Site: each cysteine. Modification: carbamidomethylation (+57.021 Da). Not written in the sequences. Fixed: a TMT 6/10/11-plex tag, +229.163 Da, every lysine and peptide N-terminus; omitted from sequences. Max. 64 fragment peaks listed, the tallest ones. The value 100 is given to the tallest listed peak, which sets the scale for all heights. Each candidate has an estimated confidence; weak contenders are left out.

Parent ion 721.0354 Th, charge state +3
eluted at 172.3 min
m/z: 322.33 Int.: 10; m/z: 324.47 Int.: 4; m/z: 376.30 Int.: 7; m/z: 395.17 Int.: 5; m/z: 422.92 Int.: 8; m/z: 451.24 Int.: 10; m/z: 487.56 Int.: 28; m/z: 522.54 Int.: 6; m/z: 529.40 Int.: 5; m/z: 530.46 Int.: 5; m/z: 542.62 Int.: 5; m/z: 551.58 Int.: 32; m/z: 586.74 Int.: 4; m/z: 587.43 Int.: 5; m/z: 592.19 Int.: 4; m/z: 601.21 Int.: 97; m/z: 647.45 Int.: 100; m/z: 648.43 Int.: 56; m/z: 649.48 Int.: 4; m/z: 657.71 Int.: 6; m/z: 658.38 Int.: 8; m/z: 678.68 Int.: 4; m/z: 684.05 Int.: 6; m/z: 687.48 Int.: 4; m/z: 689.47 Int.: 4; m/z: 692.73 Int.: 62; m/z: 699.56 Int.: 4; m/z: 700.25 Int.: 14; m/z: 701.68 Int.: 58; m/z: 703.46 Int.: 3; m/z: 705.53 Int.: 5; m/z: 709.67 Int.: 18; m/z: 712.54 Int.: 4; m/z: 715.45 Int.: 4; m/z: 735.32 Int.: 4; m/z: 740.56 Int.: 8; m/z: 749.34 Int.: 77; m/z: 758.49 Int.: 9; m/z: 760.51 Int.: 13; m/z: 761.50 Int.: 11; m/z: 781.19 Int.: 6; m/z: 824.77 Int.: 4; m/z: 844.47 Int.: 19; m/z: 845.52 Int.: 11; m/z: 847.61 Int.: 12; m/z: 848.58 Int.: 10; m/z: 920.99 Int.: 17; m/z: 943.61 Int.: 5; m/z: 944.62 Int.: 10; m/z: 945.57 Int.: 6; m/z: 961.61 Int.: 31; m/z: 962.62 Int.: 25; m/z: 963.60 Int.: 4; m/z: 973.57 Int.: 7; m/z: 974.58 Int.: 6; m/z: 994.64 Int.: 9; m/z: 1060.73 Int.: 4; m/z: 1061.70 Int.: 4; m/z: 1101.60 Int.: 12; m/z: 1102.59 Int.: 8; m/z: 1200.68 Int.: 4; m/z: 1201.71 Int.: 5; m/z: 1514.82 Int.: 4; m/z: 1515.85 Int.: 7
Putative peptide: GQNWEEQVNSLPEVFR 0.99
Modifications: only the fixed ones | Theoretical neutral mass: 2160.0803 Da | Intensity explained: 72% | Bonds covered: 9 of 15 | Protein's organism: Homo sapiens | Order not shown by the fragments: G1-N3, W4-E5, P12-V14, F15-R16
Marked peaks: 322.33 y2; 647.45 y5; 324.47 y5^2+; 760.51 y6; 847.61 y7; 961.61 y8; 1060.73 y9; 529.40 b3; 844.47 b5; 422.92 b5^2+; 973.57 b6; 487.56 b6^2+; 1101.60 b7; 551.58 b7^2+; 1200.68 b8; 601.21 b8^2+; 701.68 b10^2+; 1514.82 b11; 943.61 y8-18; 944.62 y8-17; 692.73 b10-18^2+; 749.34 b11-18^2+; 687.48 a4; 648.43 y5 iso1; 845.52 b5 iso1; 1102.59 b7 iso1

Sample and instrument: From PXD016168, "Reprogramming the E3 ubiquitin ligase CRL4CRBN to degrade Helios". The biological material was derived from Homo sapiens. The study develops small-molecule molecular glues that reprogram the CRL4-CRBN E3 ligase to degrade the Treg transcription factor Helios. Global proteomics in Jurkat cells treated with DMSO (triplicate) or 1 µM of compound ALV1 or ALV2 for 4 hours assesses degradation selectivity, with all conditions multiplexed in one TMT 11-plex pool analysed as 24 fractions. Conditions of this sample: run type: fraction series; strain: Jurkat; material: cells; health: T-cell acute lymphoblastic leukemia cell line; time: 4 hours; tmt channels: vehicle (DMSO) x3, ALV1 1 µM, ALV2 1 µM; fraction: 18. Protease used: trypsin. The instrument was Orbitrap Fusion Lumos, and the fragmentation method was CID. Fragment m/z values are accurate only to about 0.5.